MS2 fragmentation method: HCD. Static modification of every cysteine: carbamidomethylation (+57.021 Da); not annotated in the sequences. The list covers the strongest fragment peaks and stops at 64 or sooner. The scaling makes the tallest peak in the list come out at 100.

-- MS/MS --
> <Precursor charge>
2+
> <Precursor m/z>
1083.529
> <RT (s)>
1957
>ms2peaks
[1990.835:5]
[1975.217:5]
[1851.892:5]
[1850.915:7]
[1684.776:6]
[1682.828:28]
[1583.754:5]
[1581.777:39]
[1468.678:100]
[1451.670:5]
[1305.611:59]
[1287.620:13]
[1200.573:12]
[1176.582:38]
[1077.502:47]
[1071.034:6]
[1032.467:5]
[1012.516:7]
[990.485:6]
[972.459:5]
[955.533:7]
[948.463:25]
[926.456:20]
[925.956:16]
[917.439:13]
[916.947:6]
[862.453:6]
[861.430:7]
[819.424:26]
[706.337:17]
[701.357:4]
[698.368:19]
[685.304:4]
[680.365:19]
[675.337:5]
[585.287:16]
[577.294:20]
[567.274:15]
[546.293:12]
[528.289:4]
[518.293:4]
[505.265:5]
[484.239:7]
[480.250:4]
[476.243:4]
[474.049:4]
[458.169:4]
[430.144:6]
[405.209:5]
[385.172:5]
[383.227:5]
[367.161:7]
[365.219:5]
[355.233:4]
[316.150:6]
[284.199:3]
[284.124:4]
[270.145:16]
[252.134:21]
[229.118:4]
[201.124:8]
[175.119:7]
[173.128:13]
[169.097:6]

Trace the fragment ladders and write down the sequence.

At charge 2+, a precursor m/z of 1083.529 gives a neutral mass of 2165.043 Da.

y series from the C-terminal end, starting value H2O + H+ (19.018):
y1 175.119: +156.101 = R
y3 405.209: +230.090 = possibly E + T, or M + V (order not shown)
y4 476.243: +71.034 = A
y5 577.294: +101.051 = T
y6 706.337: +129.043 = E
y7 819.424: +113.087 = L/I
y8 948.463: +129.039 = E
y9 1077.502: +129.039 = E
y10 1176.582: +99.080 = V
y11 1305.611: +129.029 = E
y12 1468.678: +163.067 = Y
y13 1581.777: +113.099 = L/I
y14 1682.828: +101.051 = T
y16 1850.915: +168.087 = possibly A + P (order not shown)
The last y ion falls 315.14 short of MH+, which corresponds to possibly E + W (order not shown)

b series, read from the N-terminus, starting from a proton (1.007):
b2 201.124: +200.117 = possibly L/I + S, or T + V (order not shown)
b3 316.150: +115.026 = D
b5 484.239: +168.089 = possibly A + P (order not shown)
b6 585.287: +101.048 = T
b7 698.368: +113.081 = L/I
b8 861.430: +163.062 = Y
b9 990.485: +129.055 = E

Combined: (200.117 Da)D(168.089 Da)TLYEVEELETA(230.090 Da)R. These steps give only the mass of each gap. L = Leu or Ile.

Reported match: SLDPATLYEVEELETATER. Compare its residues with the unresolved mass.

200.117 Da is SL, whose residues add up to 200.116.
168.089 Da is PA, whose residues add up to 168.090.
230.090 Da is TE, whose residues add up to 230.090.
Whole peptide: calculated 2165.038 Da, measured 2165.043.

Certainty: near certain
What each peak is: {"169.10": "internal PA", "173.13": "a_2", "175.12": "y_1", "201.12": "b_2", "229.12": "internal LD", "252.13": "internal PAT-18", "270.15": "internal PAT", "284.12": "internal DPA", "316.15": "b_3", "383.23": "internal PATL", "385.17": "internal DPAT", "405.21": "y_3", "476.24": "y_4", "484.24": "b_5", "505.27": "internal LYEV", "546.29": "internal PATLY", "567.27": "b_6-18", "577.29": "y_5", "585.29": "b_6", "675.34": "internal PATLYE", "680.37": "b_7-18", "698.37": "b_7", "706.34": "y_6", "819.42": "y_7", "861.43": "b_8", "916.95": "y_16-18^2", "917.44": "y_16-17^2", "925.96": "y_16^2", "926.46": "y_16^2 M+1", "948.46": "y_8", "972.46": "b_9-18", "990.49": "b_9", "1077.50": "y_9", "1176.58": "y_10", "1200.57": "b_11-18", "1287.62": "y_11-18", "1305.61": "y_11", "1451.67": "y_12-17", "1468.68": "y_12", "1581.78": "y_13", "1682.83": "y_14", "1850.92": "y_16"}